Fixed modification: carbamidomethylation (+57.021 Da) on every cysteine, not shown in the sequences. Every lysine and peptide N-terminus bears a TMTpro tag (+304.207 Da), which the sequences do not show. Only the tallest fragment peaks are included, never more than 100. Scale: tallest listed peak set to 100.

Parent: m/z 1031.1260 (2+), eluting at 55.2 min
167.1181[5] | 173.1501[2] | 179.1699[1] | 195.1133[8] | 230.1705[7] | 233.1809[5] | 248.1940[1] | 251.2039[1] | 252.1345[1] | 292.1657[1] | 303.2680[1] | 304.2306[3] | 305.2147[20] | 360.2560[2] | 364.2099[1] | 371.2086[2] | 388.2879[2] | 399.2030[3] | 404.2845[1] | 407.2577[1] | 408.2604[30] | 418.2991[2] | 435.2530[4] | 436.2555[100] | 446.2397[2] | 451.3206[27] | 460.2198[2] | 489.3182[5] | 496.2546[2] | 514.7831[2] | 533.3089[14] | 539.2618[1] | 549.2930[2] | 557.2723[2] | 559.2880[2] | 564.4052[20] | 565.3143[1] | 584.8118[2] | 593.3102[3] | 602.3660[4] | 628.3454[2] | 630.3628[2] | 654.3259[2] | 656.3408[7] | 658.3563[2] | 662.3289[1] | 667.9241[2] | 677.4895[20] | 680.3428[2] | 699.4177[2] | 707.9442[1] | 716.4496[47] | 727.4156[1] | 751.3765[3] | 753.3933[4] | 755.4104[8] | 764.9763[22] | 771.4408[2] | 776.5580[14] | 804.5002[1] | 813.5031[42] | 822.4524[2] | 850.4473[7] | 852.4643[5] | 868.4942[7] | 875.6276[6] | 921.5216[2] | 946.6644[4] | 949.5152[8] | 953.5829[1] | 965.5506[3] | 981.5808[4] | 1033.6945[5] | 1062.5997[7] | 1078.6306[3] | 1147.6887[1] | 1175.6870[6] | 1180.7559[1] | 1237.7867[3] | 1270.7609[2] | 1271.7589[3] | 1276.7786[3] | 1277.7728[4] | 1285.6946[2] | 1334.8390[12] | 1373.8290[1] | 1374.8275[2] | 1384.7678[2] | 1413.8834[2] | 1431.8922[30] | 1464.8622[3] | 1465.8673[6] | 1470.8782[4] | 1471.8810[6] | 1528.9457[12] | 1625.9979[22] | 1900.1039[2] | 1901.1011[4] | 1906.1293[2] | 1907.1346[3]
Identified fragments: 451.3206 = y(1)+ +K, 564.4052 = y(2)+ +L, 677.4895 = y(3)+ +L, 776.5580 = y(4)+ +V, 875.6276 = y(5)+ +V, 946.6644 = y(6)+ +A, 1033.6945 = y(7)+ +S, 1180.7559 = y(8)+ +F, 1237.7867 = y(9)+ +G, 1334.8390 = y(10)+ +P, 667.9241 = y(10)++, 1431.8922 = y(11)+ +P, 716.4496 = y(11)++, 1528.9457 = y(12)+ +P, 764.9763 = y(12)++, 1625.9979 = y(13)+ +P, 813.5031 = y(13)++, 436.2555 = b(1)+ +M, 533.3089 = b(2)+ +P, 630.3628 = b(3)+ +P, 727.4156 = b(4)+ +P, 1285.6946 = b(10)+, 1384.7678 = b(11)+ +V, 1413.8834 = y(11)-H2O+, 804.5002 = y(13)-H2O++, 408.2604 = a(1)+, 602.3660 = a(3)+, 699.4177 = a(4)+, 167.1181 = PP-CO internal, 195.1133 = PP internal, 252.1345 = PPG internal, 292.1657 = PPP internal, 399.2030 = PPGF internal, 446.2397 = PPPPG internal, 460.2198 = PGFSA internal, 496.2546 = PPPGF internal, 557.2723 = PPGFSA internal, 559.2880 = PGFSAV internal, 593.3102 = PPPPGF internal, 305.2147 = tag ion
Top candidate: MPPPPGFSAVVLLK
Estimated confidence: secure, 99%
Not ruled out: none found
Molecular formula: C86[13C]14H163N17[15N]4O22S
Precursor error: +1.0 ppm
Share of listed intensity explained: 73%
Backbone bonds with an ion: 13 of 13
Protein's organism: Homo sapiens
Order not fixed by the main ion series: none

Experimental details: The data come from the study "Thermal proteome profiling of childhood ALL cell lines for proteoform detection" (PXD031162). Organism of origin: Homo sapiens. The sample: material: cells; health: childhood B cell precursor acute lymphoblastic leukemia; extract: soluble protein after heat treatment; fraction: 56. Protease for the digest: trypsin. The spectra come from Q Exactive HF, and fragmentation was by HCD.